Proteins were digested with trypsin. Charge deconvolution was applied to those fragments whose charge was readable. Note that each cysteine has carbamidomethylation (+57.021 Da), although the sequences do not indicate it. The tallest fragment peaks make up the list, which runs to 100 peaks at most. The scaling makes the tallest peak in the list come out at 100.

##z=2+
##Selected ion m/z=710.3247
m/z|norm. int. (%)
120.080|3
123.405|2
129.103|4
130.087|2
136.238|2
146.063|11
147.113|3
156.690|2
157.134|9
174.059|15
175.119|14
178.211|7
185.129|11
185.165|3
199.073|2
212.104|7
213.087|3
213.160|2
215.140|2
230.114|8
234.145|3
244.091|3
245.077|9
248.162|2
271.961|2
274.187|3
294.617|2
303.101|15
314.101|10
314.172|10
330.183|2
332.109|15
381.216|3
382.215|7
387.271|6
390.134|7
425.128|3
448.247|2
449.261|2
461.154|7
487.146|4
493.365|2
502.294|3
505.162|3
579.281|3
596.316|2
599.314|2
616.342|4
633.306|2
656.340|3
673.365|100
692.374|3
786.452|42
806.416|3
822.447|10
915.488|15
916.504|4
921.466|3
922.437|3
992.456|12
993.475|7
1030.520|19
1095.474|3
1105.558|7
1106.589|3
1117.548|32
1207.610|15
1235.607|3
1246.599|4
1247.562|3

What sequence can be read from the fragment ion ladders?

At charge 2+, a precursor m/z of 710.3247 gives a neutral mass of 1418.635 Da.

Reading the y ions from the C-terminus, with water plus a proton (19.018) as the start:
y1 175.119: +156.101 = R
y2 274.187: +99.068 = V
y3 387.271: +113.084 = L/I
y4 502.294: +115.023 = D
y5 616.342: +114.048 = N
y6 673.365: +57.023 = G
y7 786.452: +113.087 = L/I
y8 915.488: +129.036 = E
y9 1030.520: +115.032 = D
y10 1117.548: +87.028 = S
y11 1246.599: +129.051 = E
From the final y ion to the whole peptide (MH+): 173.04 = M with the terminal +42.01

b series, reading in from the N-terminus, initial value a proton (1.007):
b1 174.059: +173.052 = M with the terminal +42.01
b2 303.101: +129.042 = E
b3 390.134: +87.033 = S
b4 505.162: +115.028 = D

The assignment is (+42.01)-MESDEIGNDLVR, and calculation gives its mass as 1418.635 Da. The masses do not tell L from I, so that choice is not read from the ladders.

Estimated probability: 99%
Annotated peaks: 146.063 = a1 | 174.059 = b1 | 175.119 = y1 | 185.165 = int(LV-CO) | 213.160 = int(LV) | 245.077 = int(DE) | 274.187 = y2 | 303.101 = b2 | 314.101 = int(ESD-H2O) | 332.109 = int(ESD) | 387.271 = y3 | 390.134 = b3 | 461.154 = int(ESDE) | 487.146 = b4-H2O | 502.294 = y4 | 505.162 = b4 | 599.314 = y5-NH3 | 616.342 = y5 | 656.340 = y6-NH3 | 673.365 = y6 | 786.452 = y7 | 915.488 = y8 | 1030.520 = y9 | 1117.548 = y10 | 1246.599 = y11